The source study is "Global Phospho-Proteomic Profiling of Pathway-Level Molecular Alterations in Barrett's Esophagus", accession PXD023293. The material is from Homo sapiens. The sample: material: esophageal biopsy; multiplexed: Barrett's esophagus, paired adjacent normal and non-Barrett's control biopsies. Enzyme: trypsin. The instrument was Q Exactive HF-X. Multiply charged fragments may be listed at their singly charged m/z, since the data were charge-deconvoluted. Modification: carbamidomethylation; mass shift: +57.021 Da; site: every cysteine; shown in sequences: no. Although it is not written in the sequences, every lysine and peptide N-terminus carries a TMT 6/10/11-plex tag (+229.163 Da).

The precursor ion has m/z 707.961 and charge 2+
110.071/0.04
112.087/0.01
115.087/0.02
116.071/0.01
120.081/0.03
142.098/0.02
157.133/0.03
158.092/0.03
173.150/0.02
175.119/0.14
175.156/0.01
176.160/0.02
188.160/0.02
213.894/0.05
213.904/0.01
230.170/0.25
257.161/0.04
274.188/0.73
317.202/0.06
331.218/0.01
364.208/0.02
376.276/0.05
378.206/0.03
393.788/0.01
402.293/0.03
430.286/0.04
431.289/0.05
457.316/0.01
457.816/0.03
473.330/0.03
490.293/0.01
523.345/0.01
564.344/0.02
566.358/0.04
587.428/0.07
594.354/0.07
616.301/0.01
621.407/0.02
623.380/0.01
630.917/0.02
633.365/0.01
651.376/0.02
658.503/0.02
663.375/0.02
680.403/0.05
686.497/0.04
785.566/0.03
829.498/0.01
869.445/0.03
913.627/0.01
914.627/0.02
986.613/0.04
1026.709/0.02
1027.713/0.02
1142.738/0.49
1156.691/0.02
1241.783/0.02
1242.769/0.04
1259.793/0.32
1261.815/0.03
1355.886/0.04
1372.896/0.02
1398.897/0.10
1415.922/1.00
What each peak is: 175.119 = y1, 274.188 = y2, 587.428 = b1, 686.497 = b2, 785.566 = b3, 913.627 = b4, 457.316 = b4^2, 1026.709 = b5, 158.092 = y1-NH3, 257.161 = y2-NH3, 658.503 = a2, 112.087 = imm R-NH3, 230.170 = intact tag, 1027.713 = b5 13C
Rank 1: KVVQLDVR (confidence 99%)
Calculated mass: 1413.9073 Da
Intensity explained: 31%
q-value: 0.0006
Taxon: Homo sapiens
Residues the ladder does not order: none